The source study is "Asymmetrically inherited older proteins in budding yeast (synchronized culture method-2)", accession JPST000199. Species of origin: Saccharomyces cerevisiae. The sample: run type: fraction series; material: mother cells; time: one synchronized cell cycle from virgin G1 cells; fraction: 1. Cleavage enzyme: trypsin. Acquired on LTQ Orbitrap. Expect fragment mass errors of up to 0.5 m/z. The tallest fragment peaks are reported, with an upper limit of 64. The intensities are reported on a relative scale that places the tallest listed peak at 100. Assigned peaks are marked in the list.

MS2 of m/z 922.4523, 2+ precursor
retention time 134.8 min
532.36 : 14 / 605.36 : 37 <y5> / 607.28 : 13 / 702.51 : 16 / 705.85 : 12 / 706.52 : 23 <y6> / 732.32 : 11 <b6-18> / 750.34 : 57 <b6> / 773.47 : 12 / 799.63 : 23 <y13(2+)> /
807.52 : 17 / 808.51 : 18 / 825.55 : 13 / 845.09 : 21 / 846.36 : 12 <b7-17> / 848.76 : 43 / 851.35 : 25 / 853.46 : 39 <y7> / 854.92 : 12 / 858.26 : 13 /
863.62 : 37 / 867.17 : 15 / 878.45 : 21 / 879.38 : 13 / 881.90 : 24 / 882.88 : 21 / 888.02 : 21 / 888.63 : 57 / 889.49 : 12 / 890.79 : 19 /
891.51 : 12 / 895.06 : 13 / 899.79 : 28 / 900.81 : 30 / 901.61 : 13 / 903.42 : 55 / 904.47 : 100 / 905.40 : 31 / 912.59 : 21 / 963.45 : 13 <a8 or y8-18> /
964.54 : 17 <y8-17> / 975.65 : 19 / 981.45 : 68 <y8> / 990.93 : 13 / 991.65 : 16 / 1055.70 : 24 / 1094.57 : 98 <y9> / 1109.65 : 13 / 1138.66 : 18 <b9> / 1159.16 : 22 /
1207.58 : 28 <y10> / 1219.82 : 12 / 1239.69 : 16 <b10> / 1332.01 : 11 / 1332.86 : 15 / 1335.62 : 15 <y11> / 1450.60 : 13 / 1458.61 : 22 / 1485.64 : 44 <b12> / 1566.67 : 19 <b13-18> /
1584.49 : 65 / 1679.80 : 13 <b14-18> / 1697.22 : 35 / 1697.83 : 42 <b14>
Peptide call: DMFDQIIQFTDMVIK 99%
Modifications: none | Chemical formula: C83H130N18O25S2 | Precursor error: +0.2 ppm | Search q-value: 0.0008 | Species: Saccharomyces cerevisiae | Neutral mass: 1842.890 Da | Order taken from the database: D1-M2, F3-D4, D11-M12, V13-I14